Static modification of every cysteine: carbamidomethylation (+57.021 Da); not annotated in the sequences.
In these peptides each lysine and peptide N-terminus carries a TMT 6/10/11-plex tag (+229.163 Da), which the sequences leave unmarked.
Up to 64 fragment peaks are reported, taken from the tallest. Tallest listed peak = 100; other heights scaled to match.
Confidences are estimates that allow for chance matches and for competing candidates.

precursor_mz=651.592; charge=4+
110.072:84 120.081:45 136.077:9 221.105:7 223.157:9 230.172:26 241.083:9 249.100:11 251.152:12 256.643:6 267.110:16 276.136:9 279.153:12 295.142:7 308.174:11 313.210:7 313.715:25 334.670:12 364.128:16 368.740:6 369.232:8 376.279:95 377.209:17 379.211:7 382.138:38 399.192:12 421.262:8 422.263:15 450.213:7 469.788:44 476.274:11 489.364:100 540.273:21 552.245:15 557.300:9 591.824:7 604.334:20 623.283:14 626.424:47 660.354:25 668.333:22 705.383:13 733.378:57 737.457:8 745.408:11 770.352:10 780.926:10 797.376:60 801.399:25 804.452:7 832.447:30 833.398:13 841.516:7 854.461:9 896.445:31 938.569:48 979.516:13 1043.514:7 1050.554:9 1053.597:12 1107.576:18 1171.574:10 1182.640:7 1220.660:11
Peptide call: M(+15.99)YQEVFAGLHEDPSQHLK (99%)
Chemical formula: C111[13C]8H181N27[15N]2O34S | Explained intensity: 86% | Bond coverage: 16 of 17 | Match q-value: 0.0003 | Taxon: Desulfitobacterium hafniense | Measured neutral mass: 2602.339 Da | Order taken from the database: S14-Q15
Peak assignments: imm. H = 110.072 | imm. F = 120.081 | imm. Y = 136.077 | internal LH-CO = 223.157 | whole tag = 230.172 | internal HE-H2O = 249.100 | internal LH = 251.152 | internal HE = 267.110 | internal FAG = 276.136 | internal GLH = 308.174 | y3++ = 313.715 | internal HED-H2O = 364.128 | y4-NH3++ = 369.232 | y1 = 376.279 | b1 = 377.209 | internal QHL = 379.211 | internal HED = 382.138 | y5++ = 421.262 | internal PSQH = 450.213 | y6++ = 469.788 | b2-CH4SO = 476.274 | y2 = 489.364 | b2 = 540.273 | y8++ = 591.824 | b3-CH4SO = 604.334 | y3 = 626.424 | y9++ = 660.354 | b3 = 668.333 | b4-CH4SO = 733.378 | y4-NH3 = 737.457 | y11++ = 745.408 | y12++ = 780.926 | b4 = 797.376 | b5-CH4SO = 832.447 | b12++ = 833.398 | y5 = 841.516 | y13++ = 854.461 | b5 = 896.445 | y6 = 938.569 | b6-CH4SO = 979.516 | b6 = 1043.514 | b7-CH4SO = 1050.554 | y7 = 1053.597 | b8-CH4SO = 1107.576 | b8 = 1171.574 | y8 = 1182.640 | b9-CH4SO = 1220.660

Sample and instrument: Source organism: Desulfitobacterium hafniense DCB-2. Experimental condition: strain: DCB-2; material: cells; extract: OFF-Gel peptide fraction; fraction: 05. The protease here was trypsin. Which instrument and fragmentation? Orbitrap Fusion Lumos and HCD.